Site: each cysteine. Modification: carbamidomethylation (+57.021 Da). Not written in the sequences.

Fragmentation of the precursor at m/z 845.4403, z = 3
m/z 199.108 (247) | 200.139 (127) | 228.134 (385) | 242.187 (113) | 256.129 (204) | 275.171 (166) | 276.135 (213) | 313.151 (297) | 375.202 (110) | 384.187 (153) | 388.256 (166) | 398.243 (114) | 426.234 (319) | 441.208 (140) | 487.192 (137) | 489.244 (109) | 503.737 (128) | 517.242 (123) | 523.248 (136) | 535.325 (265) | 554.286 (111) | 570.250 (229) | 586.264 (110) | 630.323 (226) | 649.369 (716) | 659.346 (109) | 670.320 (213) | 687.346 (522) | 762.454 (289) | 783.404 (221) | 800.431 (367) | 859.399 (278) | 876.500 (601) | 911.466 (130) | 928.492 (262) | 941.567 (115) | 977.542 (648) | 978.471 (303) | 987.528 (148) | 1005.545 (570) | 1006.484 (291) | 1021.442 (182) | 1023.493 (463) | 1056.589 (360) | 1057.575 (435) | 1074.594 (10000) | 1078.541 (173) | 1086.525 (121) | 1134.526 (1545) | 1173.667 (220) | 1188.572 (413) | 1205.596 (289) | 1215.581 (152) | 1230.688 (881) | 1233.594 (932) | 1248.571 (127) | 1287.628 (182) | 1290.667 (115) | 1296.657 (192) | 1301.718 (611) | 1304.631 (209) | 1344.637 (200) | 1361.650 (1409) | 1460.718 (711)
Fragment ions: 275.171 [y2]; 388.256 [y3]; 535.325 [y4]; 649.369 [y5]; 762.454 [y6]; 876.500 [y7]; 977.542 [y8]; 1074.594 [y9]; 1173.667 [y10]; 1230.688 [y11]; 1301.718 [y12]; 242.187 [b2]; 517.242 [b4]; 630.323 [b5]; 859.399 [b7]; 503.737 [b8^2]; 1134.526 [b9]; 1233.594 [b10]; 1304.631 [b11]; 1361.650 [b12]; 1460.718 [b13]; 1056.589 [y9-H2O]; 1057.575 [y9-NH3]; 1215.581 [b10-H2O]; 1344.637 [b12-NH3]; 1205.596 [a10]; 199.108 [PT internal]; 200.139 [QV-CO internal]; 228.134 [QV internal]; 276.135 [FQ internal]; 313.151 [PTN internal]; 375.202 [FQV internal]; 426.234 [PTNI internal]; 489.244 [NFQV internal]; 687.346 [PTNINF internal]
Peptide: LKDCLS[Formyl]NFQVAGVPTNINFLQK 0.85
Modified residues: formylation on S6
Chemical formula: C113H180N30O34S
Monoisotopic mass: 2533.2999 Da
Mass error: -0.3 ppm
Cleavages seen: 17 of 21
Measured neutral mass: 2533.299 Da
Order not fixed by the main ion series: L1-K2, D3-C4, S6-N7, Q21-K22

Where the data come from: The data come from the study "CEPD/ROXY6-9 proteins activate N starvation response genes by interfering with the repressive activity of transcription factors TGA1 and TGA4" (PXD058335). This sample is of Arabidopsis thaliana origin. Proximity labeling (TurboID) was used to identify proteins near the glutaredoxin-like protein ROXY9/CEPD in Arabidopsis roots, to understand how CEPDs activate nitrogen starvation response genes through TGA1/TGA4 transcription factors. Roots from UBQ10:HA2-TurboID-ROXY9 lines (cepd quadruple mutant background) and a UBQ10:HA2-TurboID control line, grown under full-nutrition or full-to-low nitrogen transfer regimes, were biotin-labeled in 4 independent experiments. Conditions of this sample: strain: Col-0; material: root; treatment: biotin 150 µM, 1 h; extract: streptavidin pull-down of biotinylated proteins. Enzymatic digestion was performed using trypsin. Instrument for these spectra: Q Exactive HF. Charge deconvolution was applied to those fragments whose charge was readable.